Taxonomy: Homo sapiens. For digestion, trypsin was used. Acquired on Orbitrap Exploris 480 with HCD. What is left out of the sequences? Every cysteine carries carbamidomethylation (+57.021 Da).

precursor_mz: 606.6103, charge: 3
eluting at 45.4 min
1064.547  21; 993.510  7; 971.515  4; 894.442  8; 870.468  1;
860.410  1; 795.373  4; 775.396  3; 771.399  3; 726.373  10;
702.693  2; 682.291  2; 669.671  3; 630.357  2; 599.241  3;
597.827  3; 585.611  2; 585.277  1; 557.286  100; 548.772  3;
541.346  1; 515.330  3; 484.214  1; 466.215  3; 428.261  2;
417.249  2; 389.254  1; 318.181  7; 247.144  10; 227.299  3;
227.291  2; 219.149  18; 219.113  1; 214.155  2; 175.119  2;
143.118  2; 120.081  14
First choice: M[+15.9949]FDSSNYHGQDLLFK (tentative)
Fragment annotation:
1064.547  21 (unassigned); 993.510  7 (unassigned); 971.515  4 (unassigned); 894.442  8 (unassigned); 870.468  1 (unassigned);
860.410  1 (unassigned); 795.373  4 (unassigned); 775.396  3 (unassigned); 771.399  3 (unassigned); 726.373  10 (unassigned);
702.693  2 (unassigned); 682.291  2 (unassigned); 669.671  3 (unassigned); 630.357  2 (unassigned); 599.241  3 (unassigned);
597.827  3 (unassigned); 585.611  2 (precursor-CH4SO^3+ isotope); 585.277  1 (precursor-CH4SO^3+); 557.286  100 (unassigned); 548.772  3 (unassigned);
541.346  1 (unassigned); 515.330  3 (unassigned); 484.214  1 (unassigned); 466.215  3 (unassigned); 428.261  2 (unassigned);
417.249  2 (unassigned); 389.254  1 (y3-H2O); 318.181  7 (unassigned); 247.144  10 (unassigned); 227.299  3 (unassigned);
227.291  2 (unassigned); 219.149  18 (unassigned); 219.113  1 (unassigned); 214.155  2 (unassigned); 175.119  2 (unassigned);
143.118  2 (unassigned); 120.081  14 (Imm-F)